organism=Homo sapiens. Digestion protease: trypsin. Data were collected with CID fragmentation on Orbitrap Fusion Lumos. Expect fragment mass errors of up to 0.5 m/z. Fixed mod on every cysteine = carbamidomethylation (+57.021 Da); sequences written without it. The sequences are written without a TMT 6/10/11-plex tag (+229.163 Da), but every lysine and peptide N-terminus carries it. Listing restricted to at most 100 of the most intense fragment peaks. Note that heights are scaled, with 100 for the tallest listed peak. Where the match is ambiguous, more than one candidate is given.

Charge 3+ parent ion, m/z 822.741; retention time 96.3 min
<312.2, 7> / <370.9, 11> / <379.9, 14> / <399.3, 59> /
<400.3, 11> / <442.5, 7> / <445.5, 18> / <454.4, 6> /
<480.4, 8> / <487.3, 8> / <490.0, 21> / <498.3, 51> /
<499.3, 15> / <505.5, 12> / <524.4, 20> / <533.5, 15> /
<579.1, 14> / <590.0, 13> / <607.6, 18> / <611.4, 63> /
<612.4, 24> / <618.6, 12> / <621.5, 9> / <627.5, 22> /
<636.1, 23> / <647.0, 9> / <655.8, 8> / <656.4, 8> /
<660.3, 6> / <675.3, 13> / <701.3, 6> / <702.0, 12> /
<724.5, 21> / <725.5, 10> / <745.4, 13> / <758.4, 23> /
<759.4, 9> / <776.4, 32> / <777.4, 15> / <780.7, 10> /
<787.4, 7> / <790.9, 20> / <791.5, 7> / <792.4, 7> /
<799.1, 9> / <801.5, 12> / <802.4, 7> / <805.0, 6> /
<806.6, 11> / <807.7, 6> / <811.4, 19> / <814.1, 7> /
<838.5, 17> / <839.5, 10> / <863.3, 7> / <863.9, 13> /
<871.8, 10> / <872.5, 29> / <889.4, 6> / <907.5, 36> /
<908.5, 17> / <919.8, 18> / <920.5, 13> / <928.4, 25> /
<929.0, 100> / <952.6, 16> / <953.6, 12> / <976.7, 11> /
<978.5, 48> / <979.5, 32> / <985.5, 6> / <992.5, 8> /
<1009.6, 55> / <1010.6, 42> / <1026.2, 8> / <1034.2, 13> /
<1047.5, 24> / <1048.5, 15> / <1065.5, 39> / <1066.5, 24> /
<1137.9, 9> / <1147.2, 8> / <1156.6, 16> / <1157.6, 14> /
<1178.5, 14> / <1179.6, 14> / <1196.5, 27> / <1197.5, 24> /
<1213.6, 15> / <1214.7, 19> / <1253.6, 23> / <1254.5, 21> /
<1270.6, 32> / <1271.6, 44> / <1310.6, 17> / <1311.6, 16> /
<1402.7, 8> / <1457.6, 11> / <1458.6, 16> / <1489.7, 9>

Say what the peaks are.
312.2 [y2]; 399.3 [y3]; 400.3 [y3+i]; 454.4 [b6²⁺]; 480.4 [y4-H2O]; 487.3 [b2]; 498.3 [y4]; 499.3 [y4+i]; 505.5 [y9²⁺]; 579.1 [y10²⁺]; 607.6 [y11²⁺]; 611.4 [y5]; 612.4 [y5+i]; 627.5 [b10²⁺ or y12-NH3²⁺]; 636.1 [y12²⁺]; 647.0 [b11-H2O²⁺]; 655.8 [b11²⁺]; 675.3 [b4]; 701.3 [y13²⁺]; 724.5 [y6]; 725.5 [y6+i]; 776.4 [b5]; 777.4 [b5+i]; 780.7 [y15²⁺]; 838.5 [y7]; 839.5 [y7+i]; 871.8 [b15²⁺]; 889.4 [b6-H2O]; 907.5 [b6]; 908.5 [b6+i]; 928.4 [b16²⁺]; 952.6 [y8]; 953.6 [y8+i]; 978.5 [b7]; 979.5 [b7+i]; 1009.6 [y9]; 1010.6 [y9+i]; 1047.5 [b8-H2O]; 1065.5 [b8]; 1066.5 [b8+i]; 1156.6 [y10]; 1157.6 [y10+i]; 1178.5 [b9-H2O]; 1196.5 [b9]; 1197.5 [b9+i]; 1213.6 [y11]; 1253.6 [b10]; 1254.5 [b10+i]; 1270.6 [y12]; 1310.6 [b11]; 1311.6 [b11+i]; 1457.6 [b12]

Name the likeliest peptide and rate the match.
{"EQSTTMASMGGFGNNIIVSHR": 0.99}

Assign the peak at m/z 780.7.
That's y15²⁺ at m/z 780.7, in other words the last 15 residues (ASMGGFGNNIIVSHR), charge 2+.